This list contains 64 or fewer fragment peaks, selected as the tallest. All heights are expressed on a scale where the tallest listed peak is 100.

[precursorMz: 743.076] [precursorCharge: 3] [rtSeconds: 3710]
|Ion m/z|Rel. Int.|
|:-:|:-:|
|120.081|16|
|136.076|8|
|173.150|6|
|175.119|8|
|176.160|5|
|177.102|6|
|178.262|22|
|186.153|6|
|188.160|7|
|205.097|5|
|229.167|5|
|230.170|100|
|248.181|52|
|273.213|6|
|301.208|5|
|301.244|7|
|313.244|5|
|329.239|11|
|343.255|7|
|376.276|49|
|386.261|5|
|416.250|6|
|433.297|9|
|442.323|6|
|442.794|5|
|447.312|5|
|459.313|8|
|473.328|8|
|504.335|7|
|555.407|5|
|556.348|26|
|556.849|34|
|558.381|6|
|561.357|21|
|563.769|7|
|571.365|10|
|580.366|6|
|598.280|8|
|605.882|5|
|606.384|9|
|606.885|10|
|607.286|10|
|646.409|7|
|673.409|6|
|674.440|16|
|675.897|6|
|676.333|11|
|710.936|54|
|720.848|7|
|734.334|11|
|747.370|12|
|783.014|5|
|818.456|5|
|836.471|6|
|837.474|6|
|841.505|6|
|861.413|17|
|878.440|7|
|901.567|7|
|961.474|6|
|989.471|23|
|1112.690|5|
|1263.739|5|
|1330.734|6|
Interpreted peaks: y1 +K(tmt) (376.28), y2 +Q (504.34), y3 +G (561.36), y4 +L (674.44), y6 +NI (901.57), b1 +(tmt)-W (416.25), b3 +ME (676.33), b4 +A (747.37), b5 +N (861.41), b6 +Q (989.47), b7(2+) +H (563.77), b8(2+) +S (607.29), b10(2+) +LN (720.85), b8-H2O(2+) (598.28), a6 (961.47), tag ion (230.17)
Sequences that fit:
* (tmt)-WMEANQHSLNILGQK(tmt) - 99%
PTMs: a TMT 6/10/11-plex tag on the N-terminus and a TMT 6/10/11-plex tag on K15 | Molecular formula: C93[13C]8H161N25[15N]2O27S | Intensity explained: 39% | Bond coverage: 13 of 14 | Observed mass: 2226.206 Da | Order not shown by the fragments: M2-E3

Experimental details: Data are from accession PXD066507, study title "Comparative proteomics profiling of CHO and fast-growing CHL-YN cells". The sample analysed here came from Cricetulus griseus. Digested with trypsin. Recorded with HCD fragmentation (instrument: Orbitrap Fusion Lumos).